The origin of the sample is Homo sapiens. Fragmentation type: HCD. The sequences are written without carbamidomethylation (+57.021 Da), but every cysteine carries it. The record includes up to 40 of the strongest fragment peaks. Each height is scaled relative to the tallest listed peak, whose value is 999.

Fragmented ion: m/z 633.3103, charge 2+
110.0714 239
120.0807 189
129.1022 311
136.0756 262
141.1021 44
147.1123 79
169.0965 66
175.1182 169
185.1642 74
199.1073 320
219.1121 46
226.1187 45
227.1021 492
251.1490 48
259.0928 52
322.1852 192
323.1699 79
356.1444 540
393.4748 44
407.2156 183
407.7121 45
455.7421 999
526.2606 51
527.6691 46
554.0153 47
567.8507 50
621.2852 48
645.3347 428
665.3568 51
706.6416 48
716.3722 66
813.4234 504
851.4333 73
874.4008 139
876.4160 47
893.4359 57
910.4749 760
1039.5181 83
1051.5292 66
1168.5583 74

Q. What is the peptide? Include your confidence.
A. PEEPPAPPEFR (very strong)

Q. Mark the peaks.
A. [(175.1182, "y1"), (322.1852, "y2"), (645.3347, "y5"), (323.1699, "y5++"), (716.3722, "y6"), (813.4234, "y7"), (407.2156, "y7++"), (910.4749, "y8"), (455.7421, "y8++"), (1039.5181, "y9"), (1168.5583, "y10"), (227.1021, "b2"), (356.1444, "b3"), (621.2852, "b6"), (199.1073, "a2"), (141.1021, "internal PA-CO"), (169.0965, "internal PA"), (259.0928, "internal EE"), (120.0807, "imm F")]

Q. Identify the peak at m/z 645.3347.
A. Ion y5 is the peak at m/z 645.3347: the last 5 residues (PPEFR), charge 1+.